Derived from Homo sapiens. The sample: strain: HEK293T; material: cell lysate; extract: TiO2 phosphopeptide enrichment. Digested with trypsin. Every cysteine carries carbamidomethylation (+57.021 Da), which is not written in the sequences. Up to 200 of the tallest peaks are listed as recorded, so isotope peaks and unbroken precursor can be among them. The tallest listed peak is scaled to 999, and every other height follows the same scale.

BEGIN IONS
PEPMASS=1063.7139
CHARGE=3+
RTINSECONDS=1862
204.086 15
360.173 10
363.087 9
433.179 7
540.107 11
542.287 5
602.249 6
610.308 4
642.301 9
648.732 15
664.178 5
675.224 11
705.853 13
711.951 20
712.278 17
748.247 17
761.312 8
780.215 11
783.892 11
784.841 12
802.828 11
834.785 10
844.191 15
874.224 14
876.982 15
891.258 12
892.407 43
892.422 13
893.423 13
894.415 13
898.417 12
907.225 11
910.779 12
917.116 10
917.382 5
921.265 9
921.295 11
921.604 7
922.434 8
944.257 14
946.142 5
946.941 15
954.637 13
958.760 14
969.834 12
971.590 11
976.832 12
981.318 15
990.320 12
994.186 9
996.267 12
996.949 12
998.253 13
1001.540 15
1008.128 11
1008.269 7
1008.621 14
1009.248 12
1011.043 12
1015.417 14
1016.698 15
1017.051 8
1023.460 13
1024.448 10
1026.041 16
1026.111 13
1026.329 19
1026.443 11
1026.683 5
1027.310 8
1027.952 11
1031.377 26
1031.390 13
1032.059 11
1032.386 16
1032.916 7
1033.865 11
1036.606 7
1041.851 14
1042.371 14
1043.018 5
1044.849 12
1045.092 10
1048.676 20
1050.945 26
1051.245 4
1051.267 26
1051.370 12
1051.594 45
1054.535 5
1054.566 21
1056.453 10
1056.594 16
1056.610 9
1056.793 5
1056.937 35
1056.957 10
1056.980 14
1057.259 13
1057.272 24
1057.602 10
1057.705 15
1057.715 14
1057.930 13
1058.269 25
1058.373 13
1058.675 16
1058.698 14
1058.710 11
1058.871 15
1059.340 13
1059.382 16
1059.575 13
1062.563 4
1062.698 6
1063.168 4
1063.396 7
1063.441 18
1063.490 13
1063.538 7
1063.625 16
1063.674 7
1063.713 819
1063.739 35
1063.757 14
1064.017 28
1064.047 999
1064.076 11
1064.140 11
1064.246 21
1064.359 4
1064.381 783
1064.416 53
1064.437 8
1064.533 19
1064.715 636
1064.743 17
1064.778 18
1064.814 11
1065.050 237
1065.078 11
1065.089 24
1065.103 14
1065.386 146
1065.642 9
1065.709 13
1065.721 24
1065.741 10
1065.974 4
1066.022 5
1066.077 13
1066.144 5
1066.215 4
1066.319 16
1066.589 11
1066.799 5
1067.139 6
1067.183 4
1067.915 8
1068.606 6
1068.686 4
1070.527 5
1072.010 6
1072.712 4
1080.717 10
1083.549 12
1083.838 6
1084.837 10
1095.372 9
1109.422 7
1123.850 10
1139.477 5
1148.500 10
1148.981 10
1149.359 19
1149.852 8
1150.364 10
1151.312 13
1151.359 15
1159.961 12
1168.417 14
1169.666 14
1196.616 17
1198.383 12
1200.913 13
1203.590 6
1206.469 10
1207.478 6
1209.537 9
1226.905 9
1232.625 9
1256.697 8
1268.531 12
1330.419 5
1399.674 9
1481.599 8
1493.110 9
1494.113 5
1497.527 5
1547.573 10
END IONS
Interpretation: DHNS(ph)EDEDEDKY(ph)ADDIDMPGQNFDSK - 60%; or anything else - 40%
Measured neutral mass: 3188.120 Da
What each peak is: 892.422 = y_8, 1023.460 = y_9, 1206.469 = y_20^2, 1151.312 = b_9, 1026.329 = b_16^2, 1083.838 = b_17^2, 1149.359 = b_18^2, 648.732 = b_11-H3PO4^2, 1057.705 = p-H2O^3, 1063.713 = p^3, 893.423 = y_8 iso1, 1149.852 = b_18^2 iso1